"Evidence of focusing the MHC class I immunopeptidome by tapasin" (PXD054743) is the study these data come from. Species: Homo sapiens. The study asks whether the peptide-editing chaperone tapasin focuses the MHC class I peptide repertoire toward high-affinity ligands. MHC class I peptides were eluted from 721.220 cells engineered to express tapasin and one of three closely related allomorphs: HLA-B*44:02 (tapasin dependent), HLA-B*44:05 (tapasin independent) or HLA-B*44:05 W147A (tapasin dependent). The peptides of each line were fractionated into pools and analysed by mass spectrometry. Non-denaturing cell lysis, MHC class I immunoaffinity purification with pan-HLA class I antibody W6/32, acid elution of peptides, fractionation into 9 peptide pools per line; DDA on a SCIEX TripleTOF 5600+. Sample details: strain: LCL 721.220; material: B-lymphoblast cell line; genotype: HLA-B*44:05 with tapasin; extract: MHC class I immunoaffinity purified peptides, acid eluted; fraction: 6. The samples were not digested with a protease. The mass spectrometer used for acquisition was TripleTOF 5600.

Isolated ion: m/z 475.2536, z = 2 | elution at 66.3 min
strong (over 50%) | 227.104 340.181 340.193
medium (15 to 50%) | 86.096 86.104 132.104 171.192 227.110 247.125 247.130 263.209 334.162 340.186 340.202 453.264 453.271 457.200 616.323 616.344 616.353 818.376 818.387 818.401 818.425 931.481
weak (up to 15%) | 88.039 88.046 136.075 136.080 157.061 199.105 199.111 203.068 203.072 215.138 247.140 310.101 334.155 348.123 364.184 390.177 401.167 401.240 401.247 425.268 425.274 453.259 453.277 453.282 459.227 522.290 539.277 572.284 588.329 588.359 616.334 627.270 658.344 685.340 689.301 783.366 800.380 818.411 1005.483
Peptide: PELLYSDL
Confidence: 90%
Elemental formula: C44H68N8O15 | Mass error: +12.9 ppm | Explained intensity: 32% | Cleavages seen: 6 of 7 | Species: Homo sapiens | Order taken from the database: P1-E2
Identified fragments: immonium L/I = 86.096 | immonium D = 88.039 | y1+ = 132.104 | immonium Y = 136.075 | a2+ = 199.105 | b2+ = 227.104 | y2+ = 247.130 | y3+ = 334.162 | b3+ = 340.186 | a4+ = 425.274 | b4+ = 453.271 | b5+ = 616.334 | b7-H2O+ = 800.380 | b7+ = 818.387